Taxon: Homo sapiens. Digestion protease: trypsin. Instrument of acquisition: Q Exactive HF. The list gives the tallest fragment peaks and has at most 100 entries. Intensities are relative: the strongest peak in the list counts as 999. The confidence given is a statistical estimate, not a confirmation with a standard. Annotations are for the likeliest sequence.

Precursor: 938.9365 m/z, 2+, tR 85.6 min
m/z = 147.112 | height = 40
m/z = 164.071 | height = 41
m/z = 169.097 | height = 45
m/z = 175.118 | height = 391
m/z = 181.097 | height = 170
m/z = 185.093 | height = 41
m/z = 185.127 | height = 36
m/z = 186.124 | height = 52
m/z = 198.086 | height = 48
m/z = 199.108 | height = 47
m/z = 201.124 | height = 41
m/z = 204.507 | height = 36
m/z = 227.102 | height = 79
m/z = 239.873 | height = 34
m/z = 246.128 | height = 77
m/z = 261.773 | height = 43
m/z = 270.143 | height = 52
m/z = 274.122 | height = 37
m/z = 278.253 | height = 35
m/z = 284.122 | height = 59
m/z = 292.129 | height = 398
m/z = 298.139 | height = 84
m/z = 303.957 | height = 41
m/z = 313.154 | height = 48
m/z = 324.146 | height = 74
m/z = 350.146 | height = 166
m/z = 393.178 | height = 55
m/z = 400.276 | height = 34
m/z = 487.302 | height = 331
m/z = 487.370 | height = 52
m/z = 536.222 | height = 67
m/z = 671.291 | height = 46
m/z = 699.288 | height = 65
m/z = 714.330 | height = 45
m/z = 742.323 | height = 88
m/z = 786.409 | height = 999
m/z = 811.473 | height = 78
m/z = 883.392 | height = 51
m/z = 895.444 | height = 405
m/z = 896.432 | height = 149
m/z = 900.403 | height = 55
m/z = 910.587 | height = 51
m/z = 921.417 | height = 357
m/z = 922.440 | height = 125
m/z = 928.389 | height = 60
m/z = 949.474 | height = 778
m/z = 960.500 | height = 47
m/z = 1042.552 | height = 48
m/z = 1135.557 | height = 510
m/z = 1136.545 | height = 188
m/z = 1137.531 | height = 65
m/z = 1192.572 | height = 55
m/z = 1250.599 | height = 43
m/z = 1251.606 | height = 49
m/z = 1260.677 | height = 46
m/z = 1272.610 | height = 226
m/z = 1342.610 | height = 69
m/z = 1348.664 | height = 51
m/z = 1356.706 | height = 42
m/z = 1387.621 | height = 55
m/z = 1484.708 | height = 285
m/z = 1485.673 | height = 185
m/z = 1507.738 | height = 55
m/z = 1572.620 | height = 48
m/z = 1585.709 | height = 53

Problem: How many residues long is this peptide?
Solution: It contains 15 residues.

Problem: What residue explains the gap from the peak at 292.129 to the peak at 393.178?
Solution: A gap of 101.049 fits threonine (T), residue mass 101.048.

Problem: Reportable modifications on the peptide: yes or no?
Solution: Nope.

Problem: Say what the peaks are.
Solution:
mz,ion
175.118,y1+
487.302,y4+
786.409,y7+
949.474,y8+
1135.557,y9+
1272.610,y10+
1387.621,y11+
1484.708,y12+
1585.709,y13+
292.129,b2+
393.178,b3+
742.323,b6+
928.389,b7+
274.122,b2-H2O+
900.403,a7+
181.097,TP-H2O internal
185.093,PS internal
199.108,TP internal
324.146,HW internal
350.146,PDH internal
536.222,PDHW internal
699.288,PDHWY internal

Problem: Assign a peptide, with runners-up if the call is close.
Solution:
1. YQTPDHWYPSDLQAR, probability 0.99

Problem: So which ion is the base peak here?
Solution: The signal at m/z 786.409 is annotated y7+: the last 7 residues (PSDLQAR), charge 1+.

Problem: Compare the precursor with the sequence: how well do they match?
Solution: m/z calculated: 938.9343. Resulting error: +2.4 ppm.

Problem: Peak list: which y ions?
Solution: y1, y4, y7, y8, y9, y10, y11, y12 and y13.